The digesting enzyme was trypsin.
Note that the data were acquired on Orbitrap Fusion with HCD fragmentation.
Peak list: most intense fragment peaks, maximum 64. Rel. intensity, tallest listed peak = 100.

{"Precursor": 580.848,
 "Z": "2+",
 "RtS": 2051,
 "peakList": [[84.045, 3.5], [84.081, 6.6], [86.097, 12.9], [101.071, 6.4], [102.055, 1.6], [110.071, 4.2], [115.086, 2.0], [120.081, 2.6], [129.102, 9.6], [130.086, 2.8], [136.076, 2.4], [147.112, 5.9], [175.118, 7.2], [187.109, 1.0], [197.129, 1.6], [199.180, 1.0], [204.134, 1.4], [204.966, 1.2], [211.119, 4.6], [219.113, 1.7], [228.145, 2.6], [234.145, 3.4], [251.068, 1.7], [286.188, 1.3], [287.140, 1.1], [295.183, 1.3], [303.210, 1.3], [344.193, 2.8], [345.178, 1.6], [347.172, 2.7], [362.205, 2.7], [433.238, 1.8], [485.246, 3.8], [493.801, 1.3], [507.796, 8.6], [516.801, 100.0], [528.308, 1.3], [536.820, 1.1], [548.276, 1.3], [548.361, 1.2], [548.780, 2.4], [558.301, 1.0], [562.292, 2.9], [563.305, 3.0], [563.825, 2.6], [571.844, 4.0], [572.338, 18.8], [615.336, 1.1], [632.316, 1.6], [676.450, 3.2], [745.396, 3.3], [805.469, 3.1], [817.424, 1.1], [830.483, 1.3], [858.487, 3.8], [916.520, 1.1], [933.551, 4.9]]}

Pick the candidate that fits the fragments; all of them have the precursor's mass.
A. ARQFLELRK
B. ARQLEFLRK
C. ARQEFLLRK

Candidate C. Matching b and y ions: 7 for A, 7 for B and 10 for C.

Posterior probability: 99%
Ions assigned:
y1 147.112
y2 303.210
y5 676.450
y7 933.551
b2 228.145
b4 485.246
b5 632.316
b6 745.396
b7 858.487
b8++ 507.796
y1-H2O 129.102
y1-NH3 130.086
y2-NH3 286.188
y7-NH3 916.520
y8-NH3++ 536.820
b2-NH3 211.119
a7 830.483
precursor-H2O++ 571.844
precursor-NH3++ 572.338
immonium E-H2O 84.045
immonium K-NH3 84.081
immonium L/I 86.097
immonium Q 101.071
immonium E 102.055
immonium F 120.081